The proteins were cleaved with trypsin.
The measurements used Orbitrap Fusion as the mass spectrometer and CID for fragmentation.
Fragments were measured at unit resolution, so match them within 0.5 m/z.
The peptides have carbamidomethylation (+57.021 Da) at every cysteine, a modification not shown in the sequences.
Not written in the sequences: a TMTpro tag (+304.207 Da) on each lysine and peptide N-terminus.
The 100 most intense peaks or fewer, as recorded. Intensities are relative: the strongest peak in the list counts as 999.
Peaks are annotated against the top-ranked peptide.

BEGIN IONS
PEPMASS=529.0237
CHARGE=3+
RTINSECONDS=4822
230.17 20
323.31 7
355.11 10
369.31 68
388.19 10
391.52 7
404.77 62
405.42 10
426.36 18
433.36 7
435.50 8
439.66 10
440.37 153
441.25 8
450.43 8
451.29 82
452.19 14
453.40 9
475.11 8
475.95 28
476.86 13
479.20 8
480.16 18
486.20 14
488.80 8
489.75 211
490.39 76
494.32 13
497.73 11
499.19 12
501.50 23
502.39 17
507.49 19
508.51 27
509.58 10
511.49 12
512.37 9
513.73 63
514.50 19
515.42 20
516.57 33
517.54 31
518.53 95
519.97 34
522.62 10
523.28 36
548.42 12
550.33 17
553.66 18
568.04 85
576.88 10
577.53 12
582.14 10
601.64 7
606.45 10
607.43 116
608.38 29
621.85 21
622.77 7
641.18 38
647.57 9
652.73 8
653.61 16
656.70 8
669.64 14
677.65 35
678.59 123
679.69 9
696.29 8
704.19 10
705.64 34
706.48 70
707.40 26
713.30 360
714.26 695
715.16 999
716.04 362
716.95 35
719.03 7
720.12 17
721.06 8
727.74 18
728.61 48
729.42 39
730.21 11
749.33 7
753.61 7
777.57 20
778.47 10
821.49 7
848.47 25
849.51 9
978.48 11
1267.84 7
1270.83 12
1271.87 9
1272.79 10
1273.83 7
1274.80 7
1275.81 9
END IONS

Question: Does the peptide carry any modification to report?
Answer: No modification to report.

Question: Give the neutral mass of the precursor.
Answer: Taking the proton mass 1.00728 off the m/z and then multiplying by 3 gives 1584.049 Da.

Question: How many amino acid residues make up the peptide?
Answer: Its length is 7 residues.

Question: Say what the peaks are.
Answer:
b4++	489.75
b3++	440.37
y3+	607.43
b5++	518.53
b6++	568.04
y1+	451.29
y4+	706.48
b1++	369.31
b2++	404.77
prec-H2O+++	523.28
y3+ 13C	608.38
y4+ 13C	707.40
y6+	848.47
y1+ 13C	452.19
y6+ 13C	849.51

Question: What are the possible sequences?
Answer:
1) KAAVGVK	99%

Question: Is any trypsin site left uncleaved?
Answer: The count is 1, after K1.

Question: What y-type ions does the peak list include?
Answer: y1, y3, y4 and y6.

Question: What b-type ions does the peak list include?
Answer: b1, b2, b3, b4, b5 and b6.

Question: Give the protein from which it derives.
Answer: Large ribosomal subunit protein uL4 (RPL4, P36578), residues 384 to 390.